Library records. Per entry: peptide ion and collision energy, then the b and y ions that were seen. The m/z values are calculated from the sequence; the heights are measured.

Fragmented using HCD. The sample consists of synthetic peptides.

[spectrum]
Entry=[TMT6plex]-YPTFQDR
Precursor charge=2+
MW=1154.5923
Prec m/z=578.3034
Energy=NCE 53
# m/z (Th)	norm. int.	label
175.119	999	y1
290.146	80	y2
393.234	619	b1
418.204	40	y3
490.286	60	b2
565.273	40	y4
591.334	80	b3
666.321	20	y5
763.373	30	y6

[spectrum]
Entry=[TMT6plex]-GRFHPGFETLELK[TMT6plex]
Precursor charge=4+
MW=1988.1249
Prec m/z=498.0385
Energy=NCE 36
# m/z (Th)	norm. int.	label
245.184	40	y2 2+
364.214	130	b4 2+
376.276	999	y1
386.540	20	b8 3+
412.740	30	b5 2+
420.223	30	b9 3+
441.251	170	b6 2+
443.293	20	b2
481.292	20	y6 2+
489.360	619	y2
514.785	220	b7 2+
579.306	579	b8 2+
590.361	20	b3
618.402	430	y3
629.830	360	b9 2+
686.372	150	b10 2+
727.420	100	b4
731.486	30	y4
750.893	160	b11 2+

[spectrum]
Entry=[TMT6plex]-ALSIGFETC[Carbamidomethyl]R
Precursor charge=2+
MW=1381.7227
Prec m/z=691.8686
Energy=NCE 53
# m/z (Th)	norm. int.	label
175.119	500	y1
301.207	999	b1
335.150	140	y2
414.291	559	b2
436.197	120	y3
501.323	739	b3
565.240	20	y4
614.407	130	b4
671.429	320	b5
712.308	20	y5
769.330	40	y6

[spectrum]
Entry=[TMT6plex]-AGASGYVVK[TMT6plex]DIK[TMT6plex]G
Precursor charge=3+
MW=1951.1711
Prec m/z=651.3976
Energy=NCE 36
# m/z (Th)	norm. int.	label
301.207	569	b1
358.229	140	b2
429.266	190	b3
433.297	310	y2
509.837	300	y5 2+
516.298	70	b4
546.381	999	y3
559.371	180	y6 2+
573.319	190	b5
608.905	100	y7 2+
646.392	360	b9 2+
661.408	420	y4
703.906	849	b10 2+
718.948	100	y9 2+
736.383	380	b6
760.448	80	b11 2+
762.464	170	y10 2+
826.493	330	y12 2+
835.451	240	b7
934.520	160	b8
1018.666	100	y5
1117.734	80	y6

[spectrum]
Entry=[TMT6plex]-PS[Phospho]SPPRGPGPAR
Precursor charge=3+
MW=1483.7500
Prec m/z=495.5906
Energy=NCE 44
# m/z (Th)	norm. int.	label
175.119	999	y1
249.145	50	y5 2+
343.209	100	y3
400.230	190	y4
404.233	80	y8 2+
452.759	250	y9 2+
496.275	180	y10 2+
497.283	270	y5
554.305	589	y6
571.781	40	b9 2+
904.511	40	y9

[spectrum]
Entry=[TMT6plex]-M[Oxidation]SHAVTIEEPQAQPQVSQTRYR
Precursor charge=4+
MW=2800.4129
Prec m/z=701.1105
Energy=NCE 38
# m/z (Th)	norm. int.	label
175.119	150	y1
301.152	999	b3 2+
336.670	739	b4 2+
338.182	40	y2
377.206	50	b1
386.205	230	b5 2+
436.729	180	b6 2+
464.238	70	b2
493.271	20	b7 2+
494.283	20	y3
519.278	30	y8 2+
520.274	10	y13 3+
557.792	40	b8 2+
567.804	240	y9 2+
601.297	200	b3
622.313	30	b9 2+
631.834	60	y10 2+
667.352	130	y11 2+
672.334	120	b4
731.381	90	y12 2+
771.402	150	b5
779.908	569	y13 2+
810.422	40	y6
844.429	90	y14 2+
872.450	30	b6
908.950	90	y15 2+
965.492	60	y16 2+
1016.016	90	y17 2+
1037.549	10	y8
1065.551	20	y18 2+
1134.601	80	y9
1333.697	20	y11

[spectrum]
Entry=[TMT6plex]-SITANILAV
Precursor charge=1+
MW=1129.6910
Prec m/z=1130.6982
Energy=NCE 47
# m/z (Th)	norm. int.	label
317.202	999	b1
430.286	410	b2
531.334	500	b3
602.371	210	b4
716.414	150	b5

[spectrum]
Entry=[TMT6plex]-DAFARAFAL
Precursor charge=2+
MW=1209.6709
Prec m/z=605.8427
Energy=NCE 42
# m/z (Th)	norm. int.	label
132.102	244	y1
203.139	255	y2
345.197	617	b1
350.207	32	y3
395.724	457	b5 2+
416.234	531	b2
431.243	85	b6 2+
504.777	128	b7 2+
540.295	53	b8 2+
563.303	999	b3
577.346	64	y5
634.340	457	b4
648.383	74	y6
795.451	74	y7
866.488	691	y8

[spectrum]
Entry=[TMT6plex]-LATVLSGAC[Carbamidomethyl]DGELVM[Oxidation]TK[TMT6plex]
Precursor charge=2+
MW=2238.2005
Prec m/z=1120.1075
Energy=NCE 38
# m/z (Th)	norm. int.	label
343.254	639	b1
376.276	490	y1
414.291	579	b2
477.323	320	y2
515.339	999	b3
614.407	699	b4
624.359	60	y3
723.427	20	y4
727.492	460	b5
814.524	200	b6
836.511	20	y5
871.545	160	b7
942.582	160	b8
1022.575	40	y7
1102.613	50	b9
1217.640	150	b10
1274.661	50	b11
1403.704	170	b12
1516.788	80	b13
1615.856	40	b14

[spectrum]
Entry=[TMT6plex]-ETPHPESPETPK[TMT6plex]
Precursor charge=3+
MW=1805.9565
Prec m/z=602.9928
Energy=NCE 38
# m/z (Th)	norm. int.	label
237.168	50	y2 2+
287.692	20	y3 2+
347.690	480	b4 2+
359.213	100	b1
376.276	150	y1
396.216	40	b5 2+
400.739	120	y5 2+
444.255	60	y6 2+
460.260	460	b2
460.737	390	b6 2+
473.328	999	y2
504.253	180	b7 2+
552.780	10	b8 2+
557.313	140	b3
574.376	260	y3
617.301	50	b9 2+
667.825	20	b10 2+
694.372	709	b4
703.419	90	y4
800.472	350	y5
887.504	170	y6
920.468	20	b6
1007.500	20	b7
1016.546	30	y7
1113.599	40	y8

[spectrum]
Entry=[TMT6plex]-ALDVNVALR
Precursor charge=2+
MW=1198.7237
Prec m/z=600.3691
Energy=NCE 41
# m/z (Th)	norm. int.	label
175.119	789	y1
288.203	80	y2
301.207	290	b1
359.240	80	y3
414.291	130	b2
458.309	60	y4
529.318	849	b3
572.352	50	y5
628.387	370	b4
671.420	709	y6
742.430	999	b5
786.447	120	y7
841.498	230	b6
899.531	120	y8
912.535	160	b7

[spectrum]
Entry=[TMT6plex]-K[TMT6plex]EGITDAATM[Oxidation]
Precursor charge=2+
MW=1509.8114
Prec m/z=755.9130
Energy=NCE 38
# m/z (Th)	norm. int.	label
166.053	210	y1
267.101	160	y2
338.138	10	y3
494.316	60	b5 2+
551.829	999	b6 2+
587.348	400	b7 2+
587.428	30	b1
622.866	290	b8 2+
673.390	60	b9 2+
716.471	40	b2
773.492	40	b3
886.576	40	b4
987.624	20	b5
1102.651	140	b6
1173.688	60	b7
1244.725	30	b8